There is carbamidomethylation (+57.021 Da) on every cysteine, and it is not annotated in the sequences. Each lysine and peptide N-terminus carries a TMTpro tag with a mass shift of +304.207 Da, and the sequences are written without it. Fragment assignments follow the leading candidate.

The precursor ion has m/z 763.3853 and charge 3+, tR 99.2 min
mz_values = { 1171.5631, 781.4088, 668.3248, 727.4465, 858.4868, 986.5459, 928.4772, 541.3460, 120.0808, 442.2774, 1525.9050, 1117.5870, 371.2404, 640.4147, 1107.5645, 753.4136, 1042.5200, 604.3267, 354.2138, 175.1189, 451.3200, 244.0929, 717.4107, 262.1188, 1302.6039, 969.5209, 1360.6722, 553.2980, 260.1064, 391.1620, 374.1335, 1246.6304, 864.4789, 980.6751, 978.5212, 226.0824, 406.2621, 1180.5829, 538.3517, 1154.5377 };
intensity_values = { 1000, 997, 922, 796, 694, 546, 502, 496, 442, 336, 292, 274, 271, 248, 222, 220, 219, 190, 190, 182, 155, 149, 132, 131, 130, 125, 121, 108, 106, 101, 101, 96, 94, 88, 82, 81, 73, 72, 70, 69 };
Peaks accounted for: 120.08 = immonium F; 175.12 = y1+; 226.08 = internal NE-H2O; 244.09 = internal NE; 260.11 = internal MQ; 262.12 = internal FN; 354.21 = y3-NH3+; 371.24 = y3+; 391.16 = internal FNE; 406.26 = b1+; 442.28 = y4+; 541.35 = y5+; 553.30 = b2+; 604.33 = b3-CH4SO+; 640.41 = y6+; 668.32 = b3+; 717.41 = b4-CH4SO+; 727.45 = y7+; 753.41 = a4+; 781.41 = b4+; 858.49 = y8+; 864.48 = b5-CH4SO+; 928.48 = b5+; 969.52 = y9-NH3+; 978.52 = b6-CH4SO+; 986.55 = y9+; 1042.52 = b6+; 1107.56 = b7-CH4SO+; 1117.59 = y10+; 1154.54 = b7-NH3+; 1171.56 = b7+; 1246.63 = y11+; 1302.60 = b8+; 1360.67 = y12+
Match: TM(ox)DIFNEMQMSVVAPVR
Probability: 0.99
Theoretical neutral mass: 2287.1335 Da; Mass error: +0.2 ppm; Matched intensity: 93%; Bond coverage: 15 of 16; From protein: Reticulon-4 (Rtn4, Q9JK11); Residues: 347-363; Organism: Rattus norvegicus

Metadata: Sample from Rattus norvegicus. Sample conditions: material: hippocampus; time: young adult (8 weeks old at start); tmt mix: ethanol gavage and water gavage rats; fraction: 4. Protease: trypsin. The instrument in this experiment was Q Exactive HF.